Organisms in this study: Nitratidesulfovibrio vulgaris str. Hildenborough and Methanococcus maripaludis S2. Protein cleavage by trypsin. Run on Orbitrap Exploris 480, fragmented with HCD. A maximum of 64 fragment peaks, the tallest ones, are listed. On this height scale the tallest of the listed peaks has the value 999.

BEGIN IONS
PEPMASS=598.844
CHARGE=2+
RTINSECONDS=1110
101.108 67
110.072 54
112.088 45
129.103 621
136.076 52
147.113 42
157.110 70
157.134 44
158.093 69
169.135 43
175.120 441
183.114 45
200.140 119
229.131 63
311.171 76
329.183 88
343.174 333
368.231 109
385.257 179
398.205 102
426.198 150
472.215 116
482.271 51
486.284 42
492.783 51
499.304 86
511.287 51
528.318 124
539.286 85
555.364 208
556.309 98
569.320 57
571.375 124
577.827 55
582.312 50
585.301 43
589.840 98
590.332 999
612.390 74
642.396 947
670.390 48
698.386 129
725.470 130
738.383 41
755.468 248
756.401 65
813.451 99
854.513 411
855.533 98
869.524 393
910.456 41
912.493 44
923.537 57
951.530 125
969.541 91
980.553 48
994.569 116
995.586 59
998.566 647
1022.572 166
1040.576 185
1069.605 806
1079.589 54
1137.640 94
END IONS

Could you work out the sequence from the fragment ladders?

The 2+ precursor ion, m/z 598.844, has neutral mass 1195.673 Da.

Take water plus a proton (19.018) as the start and read the y series from the C-terminus:
y1 175.120: +156.102 = R
y ion 499.304: +324.184 = a stretch of undetermined residues
y ion 612.390: +113.086 = L/I
y ion 725.470: +113.080 = L/I
y ion 854.513: +129.043 = E
y ion 969.541: +115.028 = D
y ion 1040.576: +71.035 = A
From the end of the y ladder to the whole peptide (MH+): 156.10 = R

b ladder, starting at 1.007 for a proton, read from the N-terminus:
b ion 343.174: +342.167 = tentatively R + W, order unknown
b ion 472.215: +129.041 = E
b ion 585.301: +113.086 = L/I
b ion 698.386: +113.085 = L/I
b ion 951.530: +253.144 = tentatively P + R, order unknown
b ion 1022.572: +71.042 = A
From: last b ion; to: whole peptide (MH+ - H2O); difference: 156.10 = R

That gives RADELL(253.144 Da)AR; these steps do not settle the rest. L = Leu or Ile.

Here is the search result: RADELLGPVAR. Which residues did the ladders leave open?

GPV weighs 253.143, for the gap of 253.144.
Its calculated mass is 1195.667 Da, and the precursor gives 1195.673.

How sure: very high
Annotation:
- immonium R-NH3, 112.088
- y1-H2O, 157.110
- y1-NH3, 158.093
- y1, 175.120
- y2-NH3, 229.131
- b3, 343.174
- b4, 472.215
- y5-NH3, 482.271
- y5, 499.304
- b5, 585.301
- precursor-H2O^2, 589.840
- precursor-NH3^2, 590.332
- y6, 612.390
- a6, 670.390
- b6, 698.386
- y7, 725.470
- b7-NH3, 738.383
- y8, 854.513
- a9, 923.537
- b9, 951.530
- y9, 969.541
- a10, 994.569
- b10, 1022.572
- y10, 1040.576